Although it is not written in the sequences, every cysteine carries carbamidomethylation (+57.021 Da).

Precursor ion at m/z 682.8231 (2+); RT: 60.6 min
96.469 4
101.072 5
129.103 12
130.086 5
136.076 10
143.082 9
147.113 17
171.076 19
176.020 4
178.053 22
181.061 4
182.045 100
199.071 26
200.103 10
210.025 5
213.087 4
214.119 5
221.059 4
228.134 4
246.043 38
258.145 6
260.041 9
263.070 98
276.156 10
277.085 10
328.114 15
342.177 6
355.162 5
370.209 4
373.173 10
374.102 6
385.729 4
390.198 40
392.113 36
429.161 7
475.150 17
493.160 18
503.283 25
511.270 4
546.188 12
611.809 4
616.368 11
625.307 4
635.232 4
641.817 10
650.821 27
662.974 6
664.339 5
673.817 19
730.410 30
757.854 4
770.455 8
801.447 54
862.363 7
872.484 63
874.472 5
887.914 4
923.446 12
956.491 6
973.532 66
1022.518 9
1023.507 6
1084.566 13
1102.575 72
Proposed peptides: {"DM(ox)ETAANLLNEK": "99%"}
Elemental formula: C55H93N15O23S | Theoretical neutral mass: 1363.6289 Da | Precursor error: +2.0 ppm | Share of listed intensity explained: 69% | Bond coverage: 11 of 11 | Protein: Lam-1 (WBGene00098403, A0A2A6CB13) | Residues: 1634-1645 | Measured neutral mass: 1363.632 Da | Order taken from the database: none
Interpreted peaks: y1-H2O 129.103, y1-NH3 130.086, AA internal 143.082, y1 147.113, b2-CH4SO 199.071, NL internal 228.134, y2-H2O 258.145, b2 263.070, y2 276.156, M(ox)E internal 277.085, b3-CH4SO 328.114, AANL internal 370.209, y3-NH3 373.173, b3-H2O 374.102, y3 390.198, b3 392.113, b4-CH4SO 429.161, b4-H2O 475.150, b4 493.160, y4 503.283, b5-H2O 546.188, y5 616.368, y11^2 625.307, b6 635.232, prec-CH4SO^2 650.821, prec-H2O^2 673.817, y6 730.410, y7 801.447, b8 862.363, y8 872.484, y9 973.532, y10-H2O 1084.566, y10 1102.575

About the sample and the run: The study's record names Caenorhabditis briggsae and Pristionchus pacificus. Conditions of this sample: material: whole animals (gravid adults); genotype: wild type; treatment: IgG control (rabbit IgG); time: adult; extract: immunoprecipitation. Enzymatic digestion was performed using trypsin. Spectra were acquired by HCD fragmentation; the instrument was Q Exactive Plus.